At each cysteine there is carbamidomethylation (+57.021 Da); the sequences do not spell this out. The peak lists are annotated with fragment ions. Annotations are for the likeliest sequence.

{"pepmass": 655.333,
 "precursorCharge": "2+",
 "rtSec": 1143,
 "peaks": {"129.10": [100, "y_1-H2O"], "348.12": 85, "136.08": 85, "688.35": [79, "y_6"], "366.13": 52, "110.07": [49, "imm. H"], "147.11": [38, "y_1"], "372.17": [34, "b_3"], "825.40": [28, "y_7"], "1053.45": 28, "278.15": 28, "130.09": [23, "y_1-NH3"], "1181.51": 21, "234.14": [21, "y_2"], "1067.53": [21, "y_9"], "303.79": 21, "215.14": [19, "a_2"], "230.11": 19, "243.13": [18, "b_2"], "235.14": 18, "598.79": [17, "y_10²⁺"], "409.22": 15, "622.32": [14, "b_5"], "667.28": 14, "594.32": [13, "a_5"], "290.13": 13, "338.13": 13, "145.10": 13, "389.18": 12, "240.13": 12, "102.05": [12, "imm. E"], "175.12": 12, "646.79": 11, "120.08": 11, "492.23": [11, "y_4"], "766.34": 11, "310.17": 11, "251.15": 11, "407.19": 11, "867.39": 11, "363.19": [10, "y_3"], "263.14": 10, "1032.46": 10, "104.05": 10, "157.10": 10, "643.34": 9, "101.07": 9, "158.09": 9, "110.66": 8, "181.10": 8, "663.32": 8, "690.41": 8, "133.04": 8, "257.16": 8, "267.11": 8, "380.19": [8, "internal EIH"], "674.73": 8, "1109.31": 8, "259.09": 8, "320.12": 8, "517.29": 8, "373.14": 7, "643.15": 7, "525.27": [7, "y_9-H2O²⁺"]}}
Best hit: IEEIHPVEESK (almost certain)
Mods: none; Calculated mass: 1308.6561 Da; Cleavages seen: 9 of 10; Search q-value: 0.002; Neutral mass: 1308.651 Da; Specificity: one end was not made by the enzyme; Order not shown by the fragments: P6-V7

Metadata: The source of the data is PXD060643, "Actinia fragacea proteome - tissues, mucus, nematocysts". Sample from Actinia fragacea. Enzyme: trypsin. Note that the data were acquired on Q Exactive HF with HCD fragmentation.